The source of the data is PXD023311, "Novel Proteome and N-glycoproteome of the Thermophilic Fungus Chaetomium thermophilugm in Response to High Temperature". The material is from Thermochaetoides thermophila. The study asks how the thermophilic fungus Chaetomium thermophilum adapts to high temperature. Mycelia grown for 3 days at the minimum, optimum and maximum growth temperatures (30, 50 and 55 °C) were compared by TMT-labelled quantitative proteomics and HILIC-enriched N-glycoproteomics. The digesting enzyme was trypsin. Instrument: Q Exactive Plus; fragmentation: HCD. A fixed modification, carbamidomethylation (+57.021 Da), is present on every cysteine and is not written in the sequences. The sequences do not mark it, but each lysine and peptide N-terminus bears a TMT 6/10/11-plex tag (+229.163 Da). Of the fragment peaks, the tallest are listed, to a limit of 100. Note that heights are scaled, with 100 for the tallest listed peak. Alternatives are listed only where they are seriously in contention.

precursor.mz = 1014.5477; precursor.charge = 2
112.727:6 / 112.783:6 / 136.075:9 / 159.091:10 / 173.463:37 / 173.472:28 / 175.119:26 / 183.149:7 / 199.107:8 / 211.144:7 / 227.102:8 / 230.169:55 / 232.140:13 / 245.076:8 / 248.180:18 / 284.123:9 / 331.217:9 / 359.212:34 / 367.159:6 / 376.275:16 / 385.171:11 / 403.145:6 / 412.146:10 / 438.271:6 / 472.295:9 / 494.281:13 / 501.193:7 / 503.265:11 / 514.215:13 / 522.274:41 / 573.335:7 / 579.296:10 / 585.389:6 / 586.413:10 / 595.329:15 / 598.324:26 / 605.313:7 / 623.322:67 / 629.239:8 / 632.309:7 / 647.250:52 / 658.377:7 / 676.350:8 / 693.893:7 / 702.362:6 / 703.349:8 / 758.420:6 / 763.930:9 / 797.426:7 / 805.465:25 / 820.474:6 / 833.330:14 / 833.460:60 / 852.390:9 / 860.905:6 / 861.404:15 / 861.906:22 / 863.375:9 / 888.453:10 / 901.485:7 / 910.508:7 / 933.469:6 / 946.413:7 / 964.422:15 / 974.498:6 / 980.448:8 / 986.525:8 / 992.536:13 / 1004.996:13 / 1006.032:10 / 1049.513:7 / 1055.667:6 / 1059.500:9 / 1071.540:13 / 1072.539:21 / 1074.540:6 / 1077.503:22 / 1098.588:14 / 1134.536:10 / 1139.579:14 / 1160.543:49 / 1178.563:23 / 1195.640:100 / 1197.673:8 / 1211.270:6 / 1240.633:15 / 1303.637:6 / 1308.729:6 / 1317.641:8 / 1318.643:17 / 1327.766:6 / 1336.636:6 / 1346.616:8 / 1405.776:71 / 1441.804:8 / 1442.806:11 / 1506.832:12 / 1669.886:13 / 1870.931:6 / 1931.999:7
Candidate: EYTPLPPLGIQASAEGR
Posterior probability: 99%
Calculated monoisotopic mass: 2027.0890 Da; Error: -4.0 ppm; Protein's organism: Chaetomium thermophilum; Observed mass: 2027.081 Da
Interpreted peaks:
1195.640,y12
1405.776,y14
623.322,b3
833.460,b5
230.169,whole tag
522.274,b2
359.212,b1
598.324,y12^2
175.119,y1
805.465,a5
595.329,a3
1098.588,y11
232.140,y2
494.281,a2
1669.886,y16
1506.832,y15
888.453,y9
1006.032,precursor-17^2
331.217,a1
136.075,Y immonium
1197.673,b9
605.313,b3-18
1308.729,y13
702.362,b4-18